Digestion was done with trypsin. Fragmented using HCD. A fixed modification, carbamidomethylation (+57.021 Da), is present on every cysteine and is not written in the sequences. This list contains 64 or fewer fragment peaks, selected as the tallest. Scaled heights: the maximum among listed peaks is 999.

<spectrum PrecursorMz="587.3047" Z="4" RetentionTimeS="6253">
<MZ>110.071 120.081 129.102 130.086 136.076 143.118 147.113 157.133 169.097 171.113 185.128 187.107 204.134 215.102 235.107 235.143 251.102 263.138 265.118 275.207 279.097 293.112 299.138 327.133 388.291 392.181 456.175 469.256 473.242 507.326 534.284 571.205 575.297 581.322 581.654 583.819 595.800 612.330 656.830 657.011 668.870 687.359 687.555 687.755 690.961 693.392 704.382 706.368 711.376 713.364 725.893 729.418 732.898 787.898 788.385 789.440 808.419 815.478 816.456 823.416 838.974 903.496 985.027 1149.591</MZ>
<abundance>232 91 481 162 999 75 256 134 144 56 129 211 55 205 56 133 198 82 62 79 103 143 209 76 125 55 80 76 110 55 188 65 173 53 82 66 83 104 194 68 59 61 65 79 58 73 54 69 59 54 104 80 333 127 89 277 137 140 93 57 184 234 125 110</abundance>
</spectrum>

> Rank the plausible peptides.
VDYYEVLGVQRHASPEDIKK
Est. probability: 99%

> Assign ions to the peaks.
y1 147.113 | y2 275.207 | y3 388.291 | y6 729.418 | y12^2 704.382 | y13^2 732.898 | y14^2 789.440 | y15^2 838.974 | y16^2 903.496 | y17^2 985.027 | y18^3 711.376 | b2 215.102 | y1-18 129.102 | y1-17 130.086 | a2 187.107 | int LG-28 143.118 | int LG 171.113 | int DY-28 251.102 | int YE-28 265.118 | int DY 279.097 | int YE 293.112 | int YY-28 299.138 | int YY 327.133 | int YEV 392.181 | int YYE 456.175 | int DYYE 571.205 | imm H 110.071 | imm Y 136.076

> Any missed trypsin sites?
The peptide has 2, after R11 and K19.

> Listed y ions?
y1, y2, y3, y6, y12, y13, y14, y15, y16, y17 and y18.

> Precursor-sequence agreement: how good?
The computed m/z is 587.3077; the error is therefore -5.1 ppm.